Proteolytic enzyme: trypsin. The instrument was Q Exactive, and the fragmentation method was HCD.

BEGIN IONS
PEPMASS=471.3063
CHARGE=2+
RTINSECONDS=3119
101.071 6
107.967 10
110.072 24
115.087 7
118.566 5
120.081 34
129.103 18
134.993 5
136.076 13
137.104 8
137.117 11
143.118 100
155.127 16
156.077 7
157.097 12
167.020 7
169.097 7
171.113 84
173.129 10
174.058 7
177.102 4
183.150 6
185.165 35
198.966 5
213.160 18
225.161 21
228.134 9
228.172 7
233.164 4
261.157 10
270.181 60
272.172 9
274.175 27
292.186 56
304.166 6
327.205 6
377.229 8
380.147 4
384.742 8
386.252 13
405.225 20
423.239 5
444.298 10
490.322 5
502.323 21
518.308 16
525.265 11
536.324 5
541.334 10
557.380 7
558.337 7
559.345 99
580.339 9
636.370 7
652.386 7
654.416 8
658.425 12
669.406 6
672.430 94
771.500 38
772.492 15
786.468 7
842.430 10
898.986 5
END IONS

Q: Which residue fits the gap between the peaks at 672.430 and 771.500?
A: For a gap of 99.070, the match is valine (V), with residue mass 99.068.

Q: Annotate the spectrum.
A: imm(H) = 110.072, y1-H2O = 137.117, a2 = 143.118, y1 = 155.127, b2 = 171.113, int(LV-CO) = 185.165, int(LV) = 213.160, b3 = 270.181, y2-H2O = 274.175, y2 = 292.186, y7^2+ = 386.252, int(GPIH) = 405.225, y4 = 502.323, y5 = 559.345, y6 = 672.430, y7 = 771.500

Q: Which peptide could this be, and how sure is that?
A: GLVLGPIHK[Label:13C(6)15N(2)]
Confidence in the match: 0.99

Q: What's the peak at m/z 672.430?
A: The ion observed at m/z 672.430 is y6. It represents the last 6 residues (LGPIHK), charge 1+.

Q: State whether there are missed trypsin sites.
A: Count: 0.